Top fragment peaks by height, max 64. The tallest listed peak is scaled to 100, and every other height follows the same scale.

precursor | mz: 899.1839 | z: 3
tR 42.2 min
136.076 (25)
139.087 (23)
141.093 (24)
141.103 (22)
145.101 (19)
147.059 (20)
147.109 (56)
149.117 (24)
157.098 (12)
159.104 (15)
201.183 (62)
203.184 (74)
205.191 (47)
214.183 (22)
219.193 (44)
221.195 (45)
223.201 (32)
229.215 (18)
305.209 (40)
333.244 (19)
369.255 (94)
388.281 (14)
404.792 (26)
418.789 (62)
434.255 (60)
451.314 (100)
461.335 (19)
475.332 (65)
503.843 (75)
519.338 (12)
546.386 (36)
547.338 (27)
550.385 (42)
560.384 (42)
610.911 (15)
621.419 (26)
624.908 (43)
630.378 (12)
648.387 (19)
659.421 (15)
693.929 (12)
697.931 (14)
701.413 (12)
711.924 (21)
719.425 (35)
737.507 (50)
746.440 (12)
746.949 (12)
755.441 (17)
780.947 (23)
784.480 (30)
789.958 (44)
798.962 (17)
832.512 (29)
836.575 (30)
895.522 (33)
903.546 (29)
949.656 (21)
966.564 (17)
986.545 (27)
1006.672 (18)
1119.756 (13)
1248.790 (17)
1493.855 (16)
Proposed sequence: [iTRAQ8plex]-K[iTRAQ8plex]VIGIEC[Propionamide]SSISDYAVK[iTRAQ8plex]
Certainty: 90%
Modified residues: an iTRAQ 8-plex tag on the N-terminus, an iTRAQ 8-plex tag on K1, propionamide on C7 and an iTRAQ 8-plex tag on K16
Molecular formula: C99[13C]21H203N28[15N]3O35S
Theoretical neutral mass: 2694.5394 Da
Mass error: -3.5 ppm
Bond coverage: 14 of 15
Source protein: type I protein arginine methyltransferase (PRMT1, A0A8C2RUU1)
Organism: Capra hircus
Order not shown by the fragments: S11-D12
Ions assigned:
136.076 (25) Y immonium
139.087 (23) none
141.093 (24) none
141.103 (22) none
145.101 (19) none
147.059 (20) none
147.109 (56) none
149.117 (24) none
157.098 (12) none
159.104 (15) none
201.183 (62) none
203.184 (74) none
205.191 (47) none
214.183 (22) none
219.193 (44) none
221.195 (45) none
223.201 (32) none
229.215 (18) none
305.209 (40) whole tag
333.244 (19) none
369.255 (94) b1 2+
388.281 (14) none
404.792 (26) none
418.789 (62) b2 2+
434.255 (60) none
451.314 (100) y1
461.335 (19) none
475.332 (65) b3 2+
503.843 (75) b4 2+
519.338 (12) none
546.386 (36) none
547.338 (27) none
550.385 (42) y2
560.384 (42) b5 2+
610.911 (15) none
621.419 (26) y3
624.908 (43) b6 2+
630.378 (12) none
648.387 (19) none
659.421 (15) none
693.929 (12) none
697.931 (14) none
701.413 (12) none
711.924 (21) b7 2+
719.425 (35) none
737.507 (50) b1
746.440 (12) b8-H2O 2+
746.949 (12) b8-H2O 2+ 13C
755.441 (17) b8 2+
780.947 (23) none
784.480 (30) y4
789.958 (44) b9-H2O 2+
798.962 (17) b9 2+
832.512 (29) none
836.575 (30) b2
895.522 (33) none
903.546 (29) none
949.656 (21) b3
966.564 (17) none
986.545 (27) y6
1006.672 (18) b4
1119.756 (13) b5
1248.790 (17) b6
1493.855 (16) none

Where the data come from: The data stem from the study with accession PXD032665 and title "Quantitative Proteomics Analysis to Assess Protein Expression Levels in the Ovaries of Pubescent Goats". Organism(s): Capra hircus. Experimental condition: strain: Anhui white goat; material: ovary; itraq mix: prepubertal and pubertal ovaries. Proteins were proteolysed with trypsin. Instrument = Q Exactive HF.